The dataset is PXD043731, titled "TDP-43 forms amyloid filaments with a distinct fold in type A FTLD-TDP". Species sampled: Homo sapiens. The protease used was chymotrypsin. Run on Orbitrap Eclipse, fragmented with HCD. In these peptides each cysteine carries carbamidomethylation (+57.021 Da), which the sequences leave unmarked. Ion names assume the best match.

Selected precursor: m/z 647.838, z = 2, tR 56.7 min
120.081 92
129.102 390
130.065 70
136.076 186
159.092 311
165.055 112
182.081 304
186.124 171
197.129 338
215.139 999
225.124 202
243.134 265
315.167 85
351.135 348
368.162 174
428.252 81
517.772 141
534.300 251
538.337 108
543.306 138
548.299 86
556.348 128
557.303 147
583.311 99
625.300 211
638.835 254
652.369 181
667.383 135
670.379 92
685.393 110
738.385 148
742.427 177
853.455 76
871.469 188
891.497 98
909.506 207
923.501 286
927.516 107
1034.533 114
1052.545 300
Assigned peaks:
136.08,Y immonium
159.09,W immonium
182.08,y1
186.12,int GK
215.14,a2
225.12,b2-H2O
243.13,b2
315.17,int EGK
368.16,y2
428.25,int LEGK
517.77,y8-H2O^2+
548.30,b9-H2O^2+
625.30,y4
638.84,parent-H2O^2+
652.37,b6-H2O
670.38,b6
738.39,y5
909.51,b8-H2O
923.50,y7
927.52,b8
1034.53,y8-H2O
1052.55,y8
Ranked matches:
#1 ELEGKIKEWY (0.99)
Mods: none | Formula: C61H91N13O18 | Theoretical neutral mass: 1293.6605 Da | Intensity explained: 62% | Measured neutral mass: 1293.661 Da